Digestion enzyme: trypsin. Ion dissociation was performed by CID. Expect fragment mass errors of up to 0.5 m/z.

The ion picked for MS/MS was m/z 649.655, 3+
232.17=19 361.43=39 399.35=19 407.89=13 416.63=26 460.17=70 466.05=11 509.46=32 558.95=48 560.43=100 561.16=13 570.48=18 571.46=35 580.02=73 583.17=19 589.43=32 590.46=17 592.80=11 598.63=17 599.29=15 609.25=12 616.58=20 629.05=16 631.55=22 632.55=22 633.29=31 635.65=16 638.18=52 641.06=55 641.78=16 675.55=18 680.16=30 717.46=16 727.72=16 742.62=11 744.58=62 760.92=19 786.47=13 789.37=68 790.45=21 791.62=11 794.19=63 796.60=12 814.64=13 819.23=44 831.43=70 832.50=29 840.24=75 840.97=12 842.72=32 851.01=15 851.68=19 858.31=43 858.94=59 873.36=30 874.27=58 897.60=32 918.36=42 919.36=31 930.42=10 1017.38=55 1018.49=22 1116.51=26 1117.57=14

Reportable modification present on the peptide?
None to report.

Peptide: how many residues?
Length: 17 residues.

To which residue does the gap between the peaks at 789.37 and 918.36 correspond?
The match is glutamate (E): gap 128.99, residue mass 129.04.

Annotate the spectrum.
mz,ion
232.17,y2
460.17,y4
589.43,y5
717.46,y6
831.43,y7
930.42,y8
466.05,y8^2
580.02,y10^2
786.47,y14^2
851.01,y15^2
633.29,b5
789.37,b7
918.36,b8
1017.38,b9
509.46,b9^2
1116.51,b10
558.95,b10^2
680.16,b12^2
744.58,b13^2
794.19,b14^2
858.31,b15^2
790.45,b7 13C
832.50,y7 13C
919.36,b8 13C
1018.49,b9 13C
1117.57,b10 13C

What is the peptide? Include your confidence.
{"FVEEQGVEVVNQEVEGR": 0.99}

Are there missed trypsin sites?
Count: 0.

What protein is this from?
Myotrophin (A0A8W8N0V6), residues 19 to 35.

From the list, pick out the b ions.
b5, b7, b8, b9, b10, b12, b13, b14 and b15.

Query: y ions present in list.
y2, y4, y5, y6, y7, y8, y10, y14 and y15.